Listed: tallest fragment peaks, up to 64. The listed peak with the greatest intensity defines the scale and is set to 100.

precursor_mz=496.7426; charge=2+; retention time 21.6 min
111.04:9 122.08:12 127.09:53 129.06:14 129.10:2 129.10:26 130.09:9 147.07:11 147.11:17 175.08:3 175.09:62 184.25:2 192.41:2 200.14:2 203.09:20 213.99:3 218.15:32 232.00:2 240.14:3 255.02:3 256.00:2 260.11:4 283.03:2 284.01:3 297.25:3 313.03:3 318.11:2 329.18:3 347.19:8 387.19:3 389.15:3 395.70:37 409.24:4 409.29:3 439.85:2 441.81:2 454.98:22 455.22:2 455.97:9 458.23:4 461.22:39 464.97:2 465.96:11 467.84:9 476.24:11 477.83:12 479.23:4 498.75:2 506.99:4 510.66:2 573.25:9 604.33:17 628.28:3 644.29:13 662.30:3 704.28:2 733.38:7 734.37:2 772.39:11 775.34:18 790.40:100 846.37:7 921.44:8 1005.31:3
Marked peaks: 147.11 [y1], 218.15 [y2], 347.19 [y3], 476.24 [y4], 604.33 [y5], 733.38 [y6], 790.40 [y7], 395.70 [y7(2+)], 921.44 [y8], 461.22 [y8(2+)], 203.09 [b2], 260.11 [b3], 389.15 [b4], 775.34 [b7], 846.37 [b8], 129.10 [y1-H2O], 130.09 [y1-NH3], 200.14 [y2-H2O], 329.18 [y3-H2O], 458.23 [y4-H2O], 772.39 [y7-H2O], 387.19 [y7-NH3(2+)], 628.28 [b6-H2O], 175.09 [a2], 318.11 [internal MGE]
Top hit: AMGEKEEAK (prob. 99%)
Molecular formula: C40H69N11O16S | Matched intensity: 64% | Bonds covered: 8 of 8 | Protein match: Nuclear autoantigenic sperm protein (NASP, P49321) | Location: 150-158 | Protein's organism: Homo sapiens | Observed mass: 991.471 Da | Order not shown by the fragments: none

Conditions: The sample is from Homo sapiens. The experiment used HCD for fragmentation.